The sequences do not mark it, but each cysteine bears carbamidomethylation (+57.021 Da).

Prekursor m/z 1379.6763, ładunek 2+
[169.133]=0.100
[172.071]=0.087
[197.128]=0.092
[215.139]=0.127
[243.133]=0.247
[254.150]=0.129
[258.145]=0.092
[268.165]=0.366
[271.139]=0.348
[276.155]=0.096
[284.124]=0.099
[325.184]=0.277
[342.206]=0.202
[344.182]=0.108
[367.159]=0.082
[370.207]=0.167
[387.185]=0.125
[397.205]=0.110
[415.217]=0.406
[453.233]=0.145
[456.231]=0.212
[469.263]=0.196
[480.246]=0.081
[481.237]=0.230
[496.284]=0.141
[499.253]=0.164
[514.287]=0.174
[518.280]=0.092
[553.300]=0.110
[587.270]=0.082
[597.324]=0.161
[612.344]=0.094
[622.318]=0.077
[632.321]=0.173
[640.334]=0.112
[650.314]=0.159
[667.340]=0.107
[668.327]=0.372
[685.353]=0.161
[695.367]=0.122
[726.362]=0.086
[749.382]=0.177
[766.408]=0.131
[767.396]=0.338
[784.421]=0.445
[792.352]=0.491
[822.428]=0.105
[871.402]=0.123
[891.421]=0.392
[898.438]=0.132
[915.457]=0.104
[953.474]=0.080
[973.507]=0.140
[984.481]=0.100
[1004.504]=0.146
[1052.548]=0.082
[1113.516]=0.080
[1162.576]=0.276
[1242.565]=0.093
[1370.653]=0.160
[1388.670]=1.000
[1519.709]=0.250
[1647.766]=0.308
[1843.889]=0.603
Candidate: ATLEVGNVMPVGAMPEGTIVCNLEEK
ID confidence: confident, 99%
Error: -0.2 ppm
Matched intensity: 73%
Bond coverage: 15 of 25
From protein: Large ribosomal subunit protein uL2 (RpL8, Q95V39)
Observed mass: 2757.338 Da
Order not fixed by the main ion series: A1-E4, G6-N7, P10-V11, G12-A13, P15-E16, G17-T18, L23-E24, E25-K26
Explained peaks: 169.133 int PV-CO | 172.071 int GN | 197.128 int PV | 215.139 int TL | 243.133 int LE | 254.150 int PVG | 258.145 y2-H2O | 268.165 b3-H2O | 271.139 int VGN | 276.155 y2 | 284.124 int PEG | 325.184 int PVGA | 344.182 int TLE | 370.207 int VGNV | 387.185 y3-H2O | 397.205 b4-H2O | 415.217 b4 | 514.287 b5 | 518.280 y4 | 553.300 b6-H2O | 597.324 int PEGTIV | 632.321 y5 | 667.340 b7-H2O | 668.327 b7-NH3 | 685.353 b7 | 766.408 b8-H2O | 767.396 b8-NH3 | 784.421 b8 | 792.352 y6 | 891.421 y7 | 898.438 b9-NH3 | 915.457 b9 | 1004.504 y8 | 1162.576 y10 | 1388.670 y12 | 1519.709 y13 | 1647.766 y15 | 1843.889 y17

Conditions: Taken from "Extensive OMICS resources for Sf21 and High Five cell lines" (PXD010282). Organisms in this study: Spodoptera frugiperda and Trichoplusia ni. Experimental condition: strain: Sf21; material: cells; extract: tryptic peptides, high pH reversed-phase prefractionated; method: MaxQuant Andromeda peak list, HCD FTMS. Digestion: trypsin. Peaks come from MaxQuant's processed lists, in which most multiply charged fragments are given as 1+.